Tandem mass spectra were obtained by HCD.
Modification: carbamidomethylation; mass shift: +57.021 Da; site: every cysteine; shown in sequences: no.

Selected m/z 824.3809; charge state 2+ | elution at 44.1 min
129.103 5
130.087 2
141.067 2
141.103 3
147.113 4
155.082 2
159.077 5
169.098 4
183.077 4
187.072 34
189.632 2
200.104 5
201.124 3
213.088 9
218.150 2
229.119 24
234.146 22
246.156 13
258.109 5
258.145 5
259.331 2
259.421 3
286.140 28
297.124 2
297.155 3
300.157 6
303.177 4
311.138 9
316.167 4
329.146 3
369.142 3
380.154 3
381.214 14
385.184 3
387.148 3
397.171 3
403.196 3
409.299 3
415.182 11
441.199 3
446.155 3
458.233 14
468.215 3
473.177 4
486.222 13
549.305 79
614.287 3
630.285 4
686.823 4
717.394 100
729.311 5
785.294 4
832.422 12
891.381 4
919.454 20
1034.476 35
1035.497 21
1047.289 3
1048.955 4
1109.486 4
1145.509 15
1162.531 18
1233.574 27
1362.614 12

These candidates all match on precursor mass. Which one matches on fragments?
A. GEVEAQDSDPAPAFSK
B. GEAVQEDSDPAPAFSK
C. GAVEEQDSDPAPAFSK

Select A (GEVEAQDSDPAPAFSK). Match counts for b and y ions: 16 for A, 12 for B and 12 for C.

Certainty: 99%
Peak identities: [(129.103, "y1-18"), (130.087, "y1-17"), (141.103, "internal-PA-28"), (147.113, "y1"), (159.077, "a2"), (169.098, "internal-PA"), (187.072, "b2"), (200.104, "internal-AQ"), (201.124, "internal-EV-28"), (213.088, "internal-DP"), (229.119, "internal-EV"), (234.146, "y2"), (258.145, "a3"), (286.140, "b3"), (300.157, "internal-VEA"), (311.138, "internal-EAQ-18"), (316.167, "internal-PAF"), (329.146, "internal-EAQ"), (381.214, "y3"), (397.171, "b4-18"), (403.196, "internal-PAFS"), (415.182, "b4"), (446.155, "internal-QDSD"), (468.215, "b5-18"), (486.222, "b5"), (549.305, "y5"), (717.394, "y7"), (729.311, "b7"), (832.422, "y8"), (919.454, "y9"), (1034.476, "y10"), (1145.509, "y11-17"), (1162.531, "y11"), (1233.574, "y12"), (1362.614, "y13")]